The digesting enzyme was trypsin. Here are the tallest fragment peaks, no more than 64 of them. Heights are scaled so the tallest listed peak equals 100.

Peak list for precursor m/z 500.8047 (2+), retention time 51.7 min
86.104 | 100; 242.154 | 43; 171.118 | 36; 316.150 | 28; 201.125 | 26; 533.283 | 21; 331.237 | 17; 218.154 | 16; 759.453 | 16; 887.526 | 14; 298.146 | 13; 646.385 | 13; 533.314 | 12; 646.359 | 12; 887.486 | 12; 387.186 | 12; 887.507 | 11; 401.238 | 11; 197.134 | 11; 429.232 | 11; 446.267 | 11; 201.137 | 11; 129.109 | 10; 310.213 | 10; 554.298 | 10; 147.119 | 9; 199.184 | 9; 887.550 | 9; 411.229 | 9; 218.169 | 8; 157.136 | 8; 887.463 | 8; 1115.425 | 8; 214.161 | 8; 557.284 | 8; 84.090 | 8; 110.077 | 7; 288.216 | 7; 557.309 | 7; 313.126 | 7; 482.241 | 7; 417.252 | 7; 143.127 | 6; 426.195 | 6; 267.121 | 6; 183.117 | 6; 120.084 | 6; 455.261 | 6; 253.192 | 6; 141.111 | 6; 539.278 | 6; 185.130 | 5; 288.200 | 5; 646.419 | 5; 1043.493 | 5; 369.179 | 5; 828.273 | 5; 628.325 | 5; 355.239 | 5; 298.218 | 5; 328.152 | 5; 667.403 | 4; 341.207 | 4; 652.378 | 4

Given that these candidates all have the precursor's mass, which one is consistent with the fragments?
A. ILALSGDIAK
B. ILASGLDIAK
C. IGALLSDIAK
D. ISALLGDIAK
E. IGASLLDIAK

Answer: C

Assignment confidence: 99%
Ions assigned: y1 = 147.119; y2 = 218.154; y3 = 331.237; y4 = 446.267; y5 = 533.283; y6 = 646.385; y7 = 759.453; y9 = 887.526; b2 = 171.118; b3 = 242.154; b4 = 355.239; y2-17 = 201.125; y4-17 = 429.232; b7-18 = 652.378; a3 = 214.161; int(LSD-18) = 298.146; int(ALL) = 298.218; int(LSD) = 316.150; int(SDIA) = 387.186